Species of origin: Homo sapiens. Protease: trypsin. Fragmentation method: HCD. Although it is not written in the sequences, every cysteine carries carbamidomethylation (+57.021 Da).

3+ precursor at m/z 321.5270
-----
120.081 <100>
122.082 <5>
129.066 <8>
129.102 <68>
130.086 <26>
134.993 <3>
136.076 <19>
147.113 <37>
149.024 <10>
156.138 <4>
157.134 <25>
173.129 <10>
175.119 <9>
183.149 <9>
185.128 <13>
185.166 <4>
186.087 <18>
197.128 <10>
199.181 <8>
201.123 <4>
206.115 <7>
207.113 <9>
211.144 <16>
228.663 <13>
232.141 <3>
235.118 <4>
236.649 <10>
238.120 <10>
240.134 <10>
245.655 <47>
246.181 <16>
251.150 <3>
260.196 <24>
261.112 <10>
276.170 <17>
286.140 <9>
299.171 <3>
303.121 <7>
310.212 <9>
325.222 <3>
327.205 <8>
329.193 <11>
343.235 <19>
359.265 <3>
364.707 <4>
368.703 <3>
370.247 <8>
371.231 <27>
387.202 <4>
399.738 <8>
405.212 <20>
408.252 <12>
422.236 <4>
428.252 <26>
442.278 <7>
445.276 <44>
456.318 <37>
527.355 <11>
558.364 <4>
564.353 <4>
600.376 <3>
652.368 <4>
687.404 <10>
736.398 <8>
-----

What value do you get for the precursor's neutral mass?
The value is 961.559 Da, the product of (m/z − 1.00728) and 3.

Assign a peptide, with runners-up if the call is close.
FKEIGQLK (very strong, 99%)

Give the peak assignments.
  120.08 imm. F
  129.10 y(1)-18
  130.09 y(1)-17
  147.11 y(1)
  260.20 y(2)
  276.17 b(2)
  299.17 internal IGQ
  370.25 y(3)-18
  371.23 y(3)-17
  387.20 b(3)-18
  399.74 y(7)-17^2
  405.21 b(3)
  408.25 y(7)^2
  428.25 y(4)-17
  445.28 y(4)
  558.36 y(5)
  687.40 y(6)